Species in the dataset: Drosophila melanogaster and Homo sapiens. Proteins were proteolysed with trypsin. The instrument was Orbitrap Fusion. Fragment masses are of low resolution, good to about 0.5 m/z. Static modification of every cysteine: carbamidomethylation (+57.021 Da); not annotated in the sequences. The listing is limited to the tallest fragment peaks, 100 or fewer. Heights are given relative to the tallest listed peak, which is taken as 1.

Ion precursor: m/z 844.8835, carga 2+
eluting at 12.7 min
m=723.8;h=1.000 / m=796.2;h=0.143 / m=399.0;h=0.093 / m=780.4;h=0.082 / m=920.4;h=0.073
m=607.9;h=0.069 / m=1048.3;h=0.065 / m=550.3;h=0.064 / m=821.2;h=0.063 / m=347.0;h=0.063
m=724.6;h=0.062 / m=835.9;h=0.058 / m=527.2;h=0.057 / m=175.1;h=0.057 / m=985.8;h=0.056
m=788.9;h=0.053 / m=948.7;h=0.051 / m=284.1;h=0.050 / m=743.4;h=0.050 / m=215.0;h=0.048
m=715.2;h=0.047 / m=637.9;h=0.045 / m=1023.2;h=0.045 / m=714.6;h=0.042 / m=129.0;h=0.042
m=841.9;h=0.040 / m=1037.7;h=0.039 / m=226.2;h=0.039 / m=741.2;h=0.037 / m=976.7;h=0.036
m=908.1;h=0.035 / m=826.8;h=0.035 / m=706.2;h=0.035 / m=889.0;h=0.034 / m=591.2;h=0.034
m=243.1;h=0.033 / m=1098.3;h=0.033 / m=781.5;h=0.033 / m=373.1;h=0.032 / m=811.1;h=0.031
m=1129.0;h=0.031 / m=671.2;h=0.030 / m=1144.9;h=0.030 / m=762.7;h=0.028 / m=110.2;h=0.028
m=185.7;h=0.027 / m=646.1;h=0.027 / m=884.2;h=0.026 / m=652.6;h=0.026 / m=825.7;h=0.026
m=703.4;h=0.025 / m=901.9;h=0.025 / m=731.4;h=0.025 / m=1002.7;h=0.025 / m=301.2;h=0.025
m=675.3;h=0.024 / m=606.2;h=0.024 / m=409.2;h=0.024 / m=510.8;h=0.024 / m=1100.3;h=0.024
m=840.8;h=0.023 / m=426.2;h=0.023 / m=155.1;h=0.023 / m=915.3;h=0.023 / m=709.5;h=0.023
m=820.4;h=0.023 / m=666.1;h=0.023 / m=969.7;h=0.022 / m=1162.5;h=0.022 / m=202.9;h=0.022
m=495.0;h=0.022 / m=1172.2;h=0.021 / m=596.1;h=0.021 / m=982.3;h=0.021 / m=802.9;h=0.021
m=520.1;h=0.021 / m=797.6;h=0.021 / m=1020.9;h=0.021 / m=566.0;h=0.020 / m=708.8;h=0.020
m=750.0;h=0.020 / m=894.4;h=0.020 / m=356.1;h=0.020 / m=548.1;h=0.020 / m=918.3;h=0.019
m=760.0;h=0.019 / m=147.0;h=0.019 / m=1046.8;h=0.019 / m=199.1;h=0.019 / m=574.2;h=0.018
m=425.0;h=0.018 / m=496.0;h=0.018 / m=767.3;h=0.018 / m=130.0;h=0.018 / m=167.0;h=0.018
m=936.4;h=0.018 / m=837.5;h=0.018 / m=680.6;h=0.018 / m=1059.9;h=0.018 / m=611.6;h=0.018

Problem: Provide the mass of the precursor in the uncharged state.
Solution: The m/z less the proton mass (1.00728), all multiplied by 2, is 1687.752 Da.

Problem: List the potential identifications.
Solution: LEPGEDKVDDEDATR
Probability correct: 99%

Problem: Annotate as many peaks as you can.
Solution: 175.1 [y1], 215.0 [a2], 243.1 [b2], 347.0 [y3], 591.2 [y5], 706.2 [y6], 723.8 [y13 2+], 821.2 [y7], 920.4 [y8], 1098.3 [b10]

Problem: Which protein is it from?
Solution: Integrator complex subunit 5 (omd, Q9VFS6, Drosophila melanogaster), residues 578 to 592.

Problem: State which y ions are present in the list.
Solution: y1, y3, y5, y6, y7, y8 and y13.

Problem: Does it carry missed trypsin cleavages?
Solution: The count is 1, after K7.